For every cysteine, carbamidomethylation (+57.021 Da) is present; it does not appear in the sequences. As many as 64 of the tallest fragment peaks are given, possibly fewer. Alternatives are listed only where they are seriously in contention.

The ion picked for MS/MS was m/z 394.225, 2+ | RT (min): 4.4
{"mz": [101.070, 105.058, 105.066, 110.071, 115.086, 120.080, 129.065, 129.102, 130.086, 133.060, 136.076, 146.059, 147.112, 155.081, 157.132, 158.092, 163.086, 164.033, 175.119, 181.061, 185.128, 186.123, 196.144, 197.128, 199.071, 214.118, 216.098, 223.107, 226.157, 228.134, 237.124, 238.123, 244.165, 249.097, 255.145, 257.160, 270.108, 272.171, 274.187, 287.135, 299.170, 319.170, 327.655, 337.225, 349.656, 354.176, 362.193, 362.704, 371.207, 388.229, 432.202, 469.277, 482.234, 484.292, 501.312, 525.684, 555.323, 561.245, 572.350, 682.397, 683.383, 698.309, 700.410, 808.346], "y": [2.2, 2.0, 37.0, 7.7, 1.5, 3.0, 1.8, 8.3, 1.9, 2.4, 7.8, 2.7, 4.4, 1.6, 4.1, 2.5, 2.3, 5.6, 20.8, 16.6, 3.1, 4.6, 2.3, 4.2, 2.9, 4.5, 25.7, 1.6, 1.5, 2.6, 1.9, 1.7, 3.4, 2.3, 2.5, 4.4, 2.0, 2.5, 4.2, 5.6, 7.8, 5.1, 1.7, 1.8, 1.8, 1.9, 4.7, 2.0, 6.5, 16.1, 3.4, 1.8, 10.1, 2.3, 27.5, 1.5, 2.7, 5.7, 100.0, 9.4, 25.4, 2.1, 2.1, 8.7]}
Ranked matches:
#1 SQALNVR, probability 0.99
Modifications: none | Elemental formula: C32H58N12O11 | Share of listed intensity explained: 59% | Backbone bonds with an ion: 6 of 6 | Order not shown by the fragments: none
Identified fragments: 572.350 = y(5) | 501.312 = y(4) | 216.098 = b(2) | 683.383 = y(6)-NH3 | 175.119 = y(1) | 388.229 = y(3) | 299.170 = int. ALN | 371.207 = y(3)-NH3 | 287.135 = b(3) | 186.123 = int. NV-CO | 214.118 = int. NV | 257.160 = y(2)-NH3 | 274.187 = y(2) | 157.132 = int. AL-CO | 185.128 = int. AL | 199.071 = b(2)-NH3 | 555.323 = y(5)-NH3 | 228.134 = int. LN | 158.092 = y(1)-NH3 | 484.292 = y(4)-NH3 | 101.070 = Imm-Q | 700.410 = y(6) | 270.108 = b(3)-NH3

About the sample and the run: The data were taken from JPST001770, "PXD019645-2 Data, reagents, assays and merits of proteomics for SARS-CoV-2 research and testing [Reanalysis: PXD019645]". Proteins were proteolysed with trypsin. MS instrument: Orbitrap Fusion Lumos.